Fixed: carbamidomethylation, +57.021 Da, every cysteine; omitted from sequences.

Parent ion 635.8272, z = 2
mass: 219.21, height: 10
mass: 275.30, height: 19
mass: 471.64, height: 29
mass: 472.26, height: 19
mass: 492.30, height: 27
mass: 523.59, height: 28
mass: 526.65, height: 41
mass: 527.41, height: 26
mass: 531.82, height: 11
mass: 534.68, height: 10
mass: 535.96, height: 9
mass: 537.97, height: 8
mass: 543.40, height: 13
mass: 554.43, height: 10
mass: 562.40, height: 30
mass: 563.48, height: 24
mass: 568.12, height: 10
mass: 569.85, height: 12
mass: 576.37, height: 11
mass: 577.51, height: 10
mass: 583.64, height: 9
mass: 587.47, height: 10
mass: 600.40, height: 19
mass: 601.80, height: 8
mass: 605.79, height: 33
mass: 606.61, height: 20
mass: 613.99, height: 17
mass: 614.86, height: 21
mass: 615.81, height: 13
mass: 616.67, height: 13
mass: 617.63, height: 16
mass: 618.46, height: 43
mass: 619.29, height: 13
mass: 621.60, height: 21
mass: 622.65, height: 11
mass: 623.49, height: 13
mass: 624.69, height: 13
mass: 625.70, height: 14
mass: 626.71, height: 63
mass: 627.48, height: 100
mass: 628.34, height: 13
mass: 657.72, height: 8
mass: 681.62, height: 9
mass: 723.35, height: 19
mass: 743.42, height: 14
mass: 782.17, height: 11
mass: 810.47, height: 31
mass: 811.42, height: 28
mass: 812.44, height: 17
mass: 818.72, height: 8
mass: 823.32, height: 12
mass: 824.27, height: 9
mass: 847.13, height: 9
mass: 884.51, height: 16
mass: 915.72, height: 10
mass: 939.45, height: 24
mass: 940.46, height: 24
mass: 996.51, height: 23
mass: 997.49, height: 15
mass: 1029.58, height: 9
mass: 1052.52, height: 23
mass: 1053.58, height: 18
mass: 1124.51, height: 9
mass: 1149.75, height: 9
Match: FALESFWDKK
Match confidence: 99%
Modified residues: none
Molecular formula: C62H87N13O16
Intensity explained: 28%
Bond coverage: 8 of 9
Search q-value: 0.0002
Measured neutral mass: 1269.640 Da
Order not fixed by the main ion series: W7-D8
Fragment matches:
mz,ion
275.30,y2
576.37,y4
723.35,y5
810.47,y6
939.45,y7
1052.52,y8
526.65,y8^2
562.40,y9^2
219.21,b2
996.51,b8
1124.51,b9
626.71,prec-H2O^2
997.49,b8 iso1
1053.58,y8 iso1

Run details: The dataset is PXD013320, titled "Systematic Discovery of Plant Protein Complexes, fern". The sample was sourced from Ceratopteris richardii. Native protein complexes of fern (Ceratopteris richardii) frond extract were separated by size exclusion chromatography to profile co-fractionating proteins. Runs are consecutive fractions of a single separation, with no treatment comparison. Experimental condition: run type: fraction series; material: frond extract; extract: native extract, size exclusion chromatography. Protein digestion was performed with trypsin. The instrument was Orbitrap Fusion. MS2 resolution: low (0.5 m/z tolerance).